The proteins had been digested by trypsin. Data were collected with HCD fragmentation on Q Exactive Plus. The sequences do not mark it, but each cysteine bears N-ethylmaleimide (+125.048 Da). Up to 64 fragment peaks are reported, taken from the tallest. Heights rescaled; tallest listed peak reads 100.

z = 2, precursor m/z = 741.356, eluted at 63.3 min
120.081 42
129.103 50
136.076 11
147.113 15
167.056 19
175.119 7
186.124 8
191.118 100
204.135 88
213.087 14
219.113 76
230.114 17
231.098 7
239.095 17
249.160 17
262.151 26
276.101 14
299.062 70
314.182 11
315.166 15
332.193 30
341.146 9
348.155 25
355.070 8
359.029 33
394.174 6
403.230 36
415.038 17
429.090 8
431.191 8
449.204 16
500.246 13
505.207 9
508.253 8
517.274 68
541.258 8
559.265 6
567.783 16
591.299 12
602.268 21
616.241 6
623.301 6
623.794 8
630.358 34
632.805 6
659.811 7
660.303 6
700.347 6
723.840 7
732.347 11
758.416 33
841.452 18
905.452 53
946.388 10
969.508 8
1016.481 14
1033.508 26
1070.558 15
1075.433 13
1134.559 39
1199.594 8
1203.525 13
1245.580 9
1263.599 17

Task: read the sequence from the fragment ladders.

From precursor m/z 741.356 and charge 2+, the neutral mass comes to 1480.697 Da.

With water plus a proton (19.018) as the starting point, the y ladder from the C-terminus reads:
y1 147.113: +128.095 = K
y2 204.135: +57.022 = G
y3 332.193: +128.058 = Q
y4 403.230: +71.037 = A
y5 517.274: +114.044 = N
y6 630.358: +113.084 = L/I
y7 758.416: +128.058 = Q
y8 905.452: +147.036 = M(+15.99)
y9 1033.508: +128.056 = Q
y10 1134.559: +101.051 = T
y11 1263.599: +129.040 = E
From the final y ion to the full peptide (MH+): 218.11 = possibly A + F

For the b series, read from the N-terminus and start from a proton (1.007):
b2 219.113: +218.106 = possibly A + F
b3 348.155: +129.042 = E
b4 449.204: +101.049 = T

These steps get as far as [gap 218.106]ETQM(ox)QLNAQGK, leaving the gaps open. L = Leu or Ile.

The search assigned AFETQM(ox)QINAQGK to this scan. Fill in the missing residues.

218.106: AF, 218.106 by calculation
Peptide mass: 1480.698 Da (calculated).

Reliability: secure
Explained peaks:
191.118,a2
204.135,y2
219.113,b2
517.274,y5
905.452,y8
129.103,y1-18
120.081,F immonium
1134.559,y10
403.230,y4
630.358,y6
758.416,y7
332.193,y3
1033.508,y9
348.155,b3
841.452,y8-64
230.114,TQ internal
1263.599,y11
449.204,b4
567.783,y10^2
1070.558,y10-64
147.113,y1
315.166,y3-17
213.087,ET-18 internal
1016.481,y9-17
276.101,QM(ox) internal
500.246,y5-17
732.347,precursor-18^2
314.182,y3-18
505.207,TQM(ox)Q internal
1245.580,y11-18
186.124,y2-18
431.191,b4-18
969.508,y9-64
623.794,y11-17^2
231.098,ET internal
660.303,b6-64
623.301,y11-18^2
559.265,y10-17^2